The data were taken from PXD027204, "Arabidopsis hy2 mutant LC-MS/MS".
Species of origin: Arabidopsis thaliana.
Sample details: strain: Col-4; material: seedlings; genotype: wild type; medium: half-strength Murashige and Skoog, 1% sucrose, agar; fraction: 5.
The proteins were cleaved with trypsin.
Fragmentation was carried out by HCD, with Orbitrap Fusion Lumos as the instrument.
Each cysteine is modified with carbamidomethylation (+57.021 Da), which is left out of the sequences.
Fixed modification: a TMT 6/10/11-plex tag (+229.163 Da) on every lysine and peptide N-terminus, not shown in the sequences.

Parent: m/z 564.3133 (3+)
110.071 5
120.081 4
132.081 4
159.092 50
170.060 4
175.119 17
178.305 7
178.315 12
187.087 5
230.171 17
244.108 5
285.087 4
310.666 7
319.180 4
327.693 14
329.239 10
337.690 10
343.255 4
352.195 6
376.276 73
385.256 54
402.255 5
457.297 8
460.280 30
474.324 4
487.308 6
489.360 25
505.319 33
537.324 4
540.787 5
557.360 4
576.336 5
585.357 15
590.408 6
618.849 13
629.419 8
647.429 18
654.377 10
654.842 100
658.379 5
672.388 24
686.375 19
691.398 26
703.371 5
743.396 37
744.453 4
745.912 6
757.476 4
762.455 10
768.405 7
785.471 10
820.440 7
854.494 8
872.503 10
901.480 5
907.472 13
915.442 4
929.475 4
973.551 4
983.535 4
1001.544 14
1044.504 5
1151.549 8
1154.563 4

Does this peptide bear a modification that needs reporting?
No.

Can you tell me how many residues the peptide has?
11 residues.

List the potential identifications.
- VMPEGWDGTIK | high, 99%

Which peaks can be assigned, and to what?
376.276 = y(1) | 159.092 = immonium W | 743.396 = b(5) | 460.280 = b(2) | 489.360 = y(2) | 686.375 = b(4) | 647.429 = y(4) | 230.171 = cleaved tag | 762.455 = y(5) | 329.239 = b(1) | 629.419 = y(4)-H2O | 590.408 = y(3) | 901.480 = a(6) | 658.379 = a(4) | 1044.504 = b(7) | 929.475 = b(6)
Probable second peptide in the scan: LNQSLSEWEK (3+, m/z 564.65): 457.297 = b(2) | 505.319 = y(2) | 585.357 = b(3) | 672.388 = b(4) | 691.398 = y(3) | 785.471 = b(5) | 820.440 = y(4) | 872.503 = b(6) | 907.472 = y(5) | 1001.544 = b(7)